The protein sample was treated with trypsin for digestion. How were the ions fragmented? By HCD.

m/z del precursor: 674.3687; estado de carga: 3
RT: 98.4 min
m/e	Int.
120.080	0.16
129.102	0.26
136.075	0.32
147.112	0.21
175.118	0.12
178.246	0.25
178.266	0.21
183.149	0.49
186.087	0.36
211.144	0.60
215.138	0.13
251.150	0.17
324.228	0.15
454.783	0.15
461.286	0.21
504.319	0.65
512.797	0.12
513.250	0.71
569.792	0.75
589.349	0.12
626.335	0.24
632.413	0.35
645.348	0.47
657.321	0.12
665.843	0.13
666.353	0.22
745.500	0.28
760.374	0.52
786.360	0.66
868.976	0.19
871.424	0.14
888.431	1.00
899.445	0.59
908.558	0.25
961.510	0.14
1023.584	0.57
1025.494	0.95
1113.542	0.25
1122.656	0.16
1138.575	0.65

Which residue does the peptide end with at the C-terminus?
Lysine, i.e. K.

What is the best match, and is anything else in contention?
{"ANVKDEEIVDYIKPLFK": "almost certain, 99%"}

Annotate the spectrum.
120.08 is immonium F; 129.10 is y1-H2O; 136.08 is immonium Y; 147.11 is y1; 186.09 is b2; 454.78 is y7++; 504.32 is y4; 632.41 is y5; 657.32 is b6; 745.50 is y6; 786.36 is b7; 868.98 is y14++; 899.45 is b8; 908.56 is y7; 1023.58 is y8; 1113.54 is b10; 1122.66 is y9

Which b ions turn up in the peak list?
b2, b6, b7, b8 and b10.